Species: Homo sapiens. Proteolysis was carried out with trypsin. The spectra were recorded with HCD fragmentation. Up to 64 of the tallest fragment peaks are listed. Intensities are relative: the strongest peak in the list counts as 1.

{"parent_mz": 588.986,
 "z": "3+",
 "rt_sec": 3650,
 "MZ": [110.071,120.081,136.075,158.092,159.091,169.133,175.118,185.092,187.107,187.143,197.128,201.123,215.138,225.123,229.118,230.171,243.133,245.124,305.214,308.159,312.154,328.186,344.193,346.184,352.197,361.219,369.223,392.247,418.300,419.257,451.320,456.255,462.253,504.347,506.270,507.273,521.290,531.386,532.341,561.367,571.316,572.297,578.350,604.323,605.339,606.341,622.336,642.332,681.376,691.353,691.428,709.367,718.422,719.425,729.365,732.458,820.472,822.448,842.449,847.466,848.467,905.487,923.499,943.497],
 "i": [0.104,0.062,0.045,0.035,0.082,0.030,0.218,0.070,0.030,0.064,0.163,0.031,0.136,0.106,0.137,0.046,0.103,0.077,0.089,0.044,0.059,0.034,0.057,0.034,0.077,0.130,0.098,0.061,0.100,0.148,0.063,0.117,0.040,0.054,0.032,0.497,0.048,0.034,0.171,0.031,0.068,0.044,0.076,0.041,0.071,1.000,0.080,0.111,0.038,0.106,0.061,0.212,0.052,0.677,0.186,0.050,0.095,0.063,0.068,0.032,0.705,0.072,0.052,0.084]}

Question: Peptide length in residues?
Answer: Length: 13 residues.

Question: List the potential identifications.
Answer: [+304.2071]-SETSITLSWSPPR
Confidence in the match: 0.99

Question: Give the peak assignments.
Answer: [(158.092, "y1-NH3"), (159.091, "immonium W"), (175.118, "y1"), (305.214, "intact tag"), (352.197, "y3-NH3"), (369.223, "y3"), (392.247, "b1"), (456.255, "y4"), (521.290, "b2"), (604.323, "b3-H2O"), (622.336, "b3"), (642.332, "y5"), (681.376, "a4"), (691.353, "b4-H2O"), (709.367, "b4"), (729.365, "y6"), (822.448, "b5"), (842.449, "y7"), (905.487, "b6-H2O"), (923.499, "b6"), (943.497, "y8")]

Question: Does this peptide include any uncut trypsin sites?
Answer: Zero missed sites.